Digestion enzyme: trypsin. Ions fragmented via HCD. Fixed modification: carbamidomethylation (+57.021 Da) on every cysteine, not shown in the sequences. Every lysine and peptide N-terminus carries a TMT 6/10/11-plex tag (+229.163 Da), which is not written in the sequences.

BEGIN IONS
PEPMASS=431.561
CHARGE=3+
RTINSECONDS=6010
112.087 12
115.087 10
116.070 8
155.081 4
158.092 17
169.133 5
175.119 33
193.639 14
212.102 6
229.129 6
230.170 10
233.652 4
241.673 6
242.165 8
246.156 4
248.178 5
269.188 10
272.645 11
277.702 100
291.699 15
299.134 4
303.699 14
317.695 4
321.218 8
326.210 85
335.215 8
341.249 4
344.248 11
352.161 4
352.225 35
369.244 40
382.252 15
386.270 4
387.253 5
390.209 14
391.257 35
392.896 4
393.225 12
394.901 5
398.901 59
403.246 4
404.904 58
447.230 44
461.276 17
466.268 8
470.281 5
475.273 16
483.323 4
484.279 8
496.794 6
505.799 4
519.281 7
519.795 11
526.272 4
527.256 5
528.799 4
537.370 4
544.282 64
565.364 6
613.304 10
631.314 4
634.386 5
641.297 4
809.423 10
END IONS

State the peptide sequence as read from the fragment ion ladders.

Precursor m/z 431.561 at 3+ works out to 1291.661 Da neutral mass.

y series, C-terminal end first, starting from the mass of water plus a proton (19.018):
y1 175.119: +156.101 = R
y2 246.156: +71.037 = A
y4 390.209: +144.053 = tentatively G + S, order unknown
y5 447.230: +57.021 = G
y6 544.282: +97.052 = P
Beyond the last y ion, up to the whole peptide (MH+): 748.39 = a stretch that the mass alone does not identify

Starting from a proton (1.007), the b series reads from the N-terminus:
b1 386.270: +385.263 = R with the terminal +229.16
b2 483.323: +97.053 = P

Between the cleavages of b 483.323 and y 544.282, by the precursor mass: 266.07 = a stretch that the mass alone does not identify

What the steps support is RP{266.07}PG{144.053}AR; they leave the rest open.

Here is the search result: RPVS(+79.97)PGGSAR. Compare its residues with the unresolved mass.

VS(+79.97) weighs 266.067, for the gap of 266.07.
GS weighs 144.053, for the gap of 144.053.
Calculated mass 1291.660 Da; observed 1291.661 Da.

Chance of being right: 0.99
Labelled peaks:
m/z 112.087: imm R-NH3
m/z 155.081: internal PG
m/z 158.092: y1-NH3
m/z 175.119: y1
m/z 193.639: b1^2
m/z 212.102: internal PGG
m/z 229.129: y2-NH3
m/z 230.170: tag ion
m/z 233.652: b2-NH3^2
m/z 242.165: b2^2
m/z 246.156: y2
m/z 272.645: y6^2
m/z 291.699: b3^2
m/z 299.134: internal PGGS
m/z 326.210: b4-H3PO4^2
m/z 386.270: b1
m/z 390.209: y4
m/z 398.901: precursor-H3PO4^3
m/z 403.246: b6-H3PO4^2
m/z 447.230: y5
m/z 475.273: b8-H3PO4^2
m/z 483.323: b2
m/z 526.272: y6-H2O
m/z 527.256: y6-NH3
m/z 544.282: y6
m/z 565.364: b3-NH3
m/z 613.304: y7-H3PO4
m/z 809.423: y9-H3PO4